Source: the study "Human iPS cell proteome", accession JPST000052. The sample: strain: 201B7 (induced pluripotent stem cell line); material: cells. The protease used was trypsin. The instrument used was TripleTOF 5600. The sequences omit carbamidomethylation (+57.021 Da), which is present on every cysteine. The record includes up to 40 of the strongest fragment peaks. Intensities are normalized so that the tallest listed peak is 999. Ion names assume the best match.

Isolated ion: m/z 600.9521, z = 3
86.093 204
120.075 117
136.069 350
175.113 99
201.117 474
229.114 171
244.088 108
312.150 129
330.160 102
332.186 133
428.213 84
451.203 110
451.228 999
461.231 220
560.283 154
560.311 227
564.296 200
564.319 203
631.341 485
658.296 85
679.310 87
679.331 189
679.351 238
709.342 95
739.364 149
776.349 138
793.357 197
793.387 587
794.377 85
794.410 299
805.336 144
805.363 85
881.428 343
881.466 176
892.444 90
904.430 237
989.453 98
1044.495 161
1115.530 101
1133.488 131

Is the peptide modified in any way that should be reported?
No, none to report.

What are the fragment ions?
332.186 y3 +NAK
461.231 y4 +E
560.311 y5 +V
631.341 y6 +A
794.410 y7 +Y
881.428 y8 +S
1044.495 y9 +Y
1115.530 y10 +A
229.114 b2 +DL
330.160 b3 +T
312.150 b3-H2O
739.364 b7-H2O
989.453 b9-H2O
428.213 int. LDQA
86.093 imm(L/I)

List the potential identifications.
DLTLDQAYSYAVENAK (0.99)

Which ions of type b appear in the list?
b2 and b3.

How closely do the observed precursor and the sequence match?
With a calculated m/z of 600.9599, the error comes to -12.9 ppm.